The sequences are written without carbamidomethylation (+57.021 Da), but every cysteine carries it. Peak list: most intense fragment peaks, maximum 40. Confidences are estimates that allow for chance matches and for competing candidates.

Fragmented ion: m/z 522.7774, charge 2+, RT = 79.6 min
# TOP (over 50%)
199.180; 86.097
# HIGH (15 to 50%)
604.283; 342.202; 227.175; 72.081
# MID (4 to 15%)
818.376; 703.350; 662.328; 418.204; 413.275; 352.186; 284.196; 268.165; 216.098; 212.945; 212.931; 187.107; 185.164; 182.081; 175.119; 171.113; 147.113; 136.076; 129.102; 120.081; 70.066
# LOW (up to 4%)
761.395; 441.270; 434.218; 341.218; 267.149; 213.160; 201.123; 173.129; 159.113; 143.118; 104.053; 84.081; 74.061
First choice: LIDVWGADR
Confidence in the match: near certain, 99%
Matched intensity: 68%
Organism: Cryptococcus neoformans
Measured neutral mass: 1043.540 Da
Fragment assignments:
72.081	Imm-V
86.097	Imm-L/I
175.119	y1
199.180	a2
227.175	b2
342.202	b3
413.275	a4
418.204	y4
441.270	b4
604.283	y5
703.350	y6
818.376	y7

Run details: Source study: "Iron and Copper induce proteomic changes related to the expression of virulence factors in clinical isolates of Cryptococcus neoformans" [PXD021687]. Sample species: Cryptococcus neoformans VNI. Sample details: strain: clinical isolate 2807 (VNI); material: cytoplasmic protein extract of yeast cells; medium: minimal medium. Digestion was done with trypsin. The experiment used Q Exactive HF as its mass spectrometer.